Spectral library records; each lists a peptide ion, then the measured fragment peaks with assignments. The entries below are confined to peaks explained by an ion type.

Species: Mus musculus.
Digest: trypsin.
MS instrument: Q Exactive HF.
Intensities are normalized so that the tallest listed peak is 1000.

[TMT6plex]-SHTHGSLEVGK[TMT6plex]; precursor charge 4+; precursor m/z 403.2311
  230.170 = 469 tag ion
  346.688 = 58 b4 2+
  375.198 = 72 b5 2+
  376.276 = 1000 y1
  409.709 = 191 b6-H2O 2+
  418.714 = 89 b6 2+
  433.297 = 340 y2
  454.261 = 64 b2
  532.366 = 39 y3
  555.309 = 83 b3
ID confidence: 99%

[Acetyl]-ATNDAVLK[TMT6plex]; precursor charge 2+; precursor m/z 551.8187
  197.092 = 114 b2-H2O
  198.087 = 58 internal TN-H2O
  215.103 = 104 b2
  216.098 = 236 internal TN
  230.077 = 163 internal ND
  230.170 = 873 tag ion
  301.115 = 89 internal NDA
  311.135 = 104 b3-H2O
  313.114 = 65 internal TND-H2O
  331.125 = 461 internal TND
  376.276 = 1000 y1
  426.162 = 187 b4-H2O
  444.173 = 134 b4
  489.360 = 898 y2
  588.429 = 255 y3
  659.466 = 102 y4
ID confidence: 99%

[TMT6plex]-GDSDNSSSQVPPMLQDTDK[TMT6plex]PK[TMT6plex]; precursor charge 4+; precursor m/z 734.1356
  201.106 = 176 internal PM-CO
  216.098 = 121 internal SQ
  229.101 = 226 internal PM
  230.170 = 1000 tag ion
  326.153 = 131 internal PPM
  376.275 = 428 y1
  402.218 = 232 b2
  415.797 = 453 y3 2+
  455.318 = 143 y2-H2O
  473.328 = 426 y2
  489.250 = 132 b3
  523.834 = 214 y5 2+
  576.663 = 157 y11 3+
  581.347 = 114 y6 2+
  604.277 = 583 b4
  645.377 = 124 y7 2+
  682.323 = 110 internal PPMLQD
  701.919 = 243 y8 2+
  718.320 = 473 b5
  767.439 = 190 y9 2+
  777.359 = 132 a6
  787.342 = 189 b6-H2O
  805.352 = 247 b6
  815.965 = 278 y10 2+
  830.586 = 191 y3
  864.492 = 443 y11 2+
  874.374 = 137 b7-H2O
  892.384 = 152 b7
  961.405 = 145 b8-H2O
  979.416 = 134 b8
  1079.480 = 111 a9
  1107.474 = 253 b9
ID confidence: 99%

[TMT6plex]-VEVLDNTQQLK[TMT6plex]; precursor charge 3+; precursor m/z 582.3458
  216.098 = 42 internal NT
  230.170 = 1000 tag ion
  301.244 = 64 a1
  329.239 = 102 b1
  376.276 = 657 y1
  430.286 = 59 a2
  458.281 = 450 b2
  489.360 = 298 y2
  529.354 = 72 a3
  557.350 = 369 b3
  600.392 = 110 y3-NH3
  617.418 = 143 y3
  670.434 = 142 b4
  728.450 = 54 y4-NH3
  785.461 = 285 b5
  899.503 = 83 b6
ID confidence: 99%